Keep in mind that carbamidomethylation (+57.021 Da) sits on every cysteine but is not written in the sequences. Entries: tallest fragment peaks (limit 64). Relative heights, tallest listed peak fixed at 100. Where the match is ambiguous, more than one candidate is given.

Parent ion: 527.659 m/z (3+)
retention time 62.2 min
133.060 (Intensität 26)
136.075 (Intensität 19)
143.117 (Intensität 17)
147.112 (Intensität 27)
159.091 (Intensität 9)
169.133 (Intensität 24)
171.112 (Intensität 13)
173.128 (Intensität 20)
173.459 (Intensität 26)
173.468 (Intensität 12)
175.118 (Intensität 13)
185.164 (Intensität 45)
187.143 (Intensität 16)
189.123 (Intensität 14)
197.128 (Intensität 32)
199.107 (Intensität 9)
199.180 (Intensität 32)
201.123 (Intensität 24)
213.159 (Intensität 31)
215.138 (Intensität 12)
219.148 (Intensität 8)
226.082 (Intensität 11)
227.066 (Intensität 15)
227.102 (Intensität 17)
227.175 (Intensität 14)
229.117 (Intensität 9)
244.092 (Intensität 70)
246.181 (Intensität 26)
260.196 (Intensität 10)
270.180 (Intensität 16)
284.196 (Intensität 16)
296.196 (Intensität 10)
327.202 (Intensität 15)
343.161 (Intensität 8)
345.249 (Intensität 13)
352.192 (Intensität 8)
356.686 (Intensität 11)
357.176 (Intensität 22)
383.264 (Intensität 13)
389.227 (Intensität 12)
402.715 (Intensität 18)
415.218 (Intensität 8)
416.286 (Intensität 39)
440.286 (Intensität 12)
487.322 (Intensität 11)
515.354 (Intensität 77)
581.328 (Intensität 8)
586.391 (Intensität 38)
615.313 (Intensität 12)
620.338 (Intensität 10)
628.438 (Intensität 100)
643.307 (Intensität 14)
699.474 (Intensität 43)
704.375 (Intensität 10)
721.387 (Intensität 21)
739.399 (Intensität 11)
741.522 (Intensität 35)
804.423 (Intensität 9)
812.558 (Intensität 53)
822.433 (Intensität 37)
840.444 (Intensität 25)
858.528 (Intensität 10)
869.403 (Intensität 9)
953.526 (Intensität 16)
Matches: {"VPVPTGSTTLLVAVVK": 0.99}
Mods: none | Matched intensity: 42% | Bond coverage: 10 of 15 | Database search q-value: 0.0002 | Residues the ladder does not order: V1-P2, P4-T8
Explained peaks:
147.112  y1+
169.133  a2+
173.128  y3++
197.128  b2+
246.181  y2+
270.180  VAV internal
284.196  LVA internal
296.196  b3+
343.161  PTGS internal
345.249  y3+
383.264  LVAV internal
416.286  y4+
515.354  y5+
620.338  b7-H2O+
628.438  y6+
721.387  b8-H2O+
739.399  b8+
741.522  y7+
822.433  b9-H2O+
840.444  b9+
953.526  b10+

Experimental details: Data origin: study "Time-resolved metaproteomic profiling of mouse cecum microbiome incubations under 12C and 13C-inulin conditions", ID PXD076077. The peptides come from proteins digested with trypsin. Measured on Orbitrap Fusion (HCD).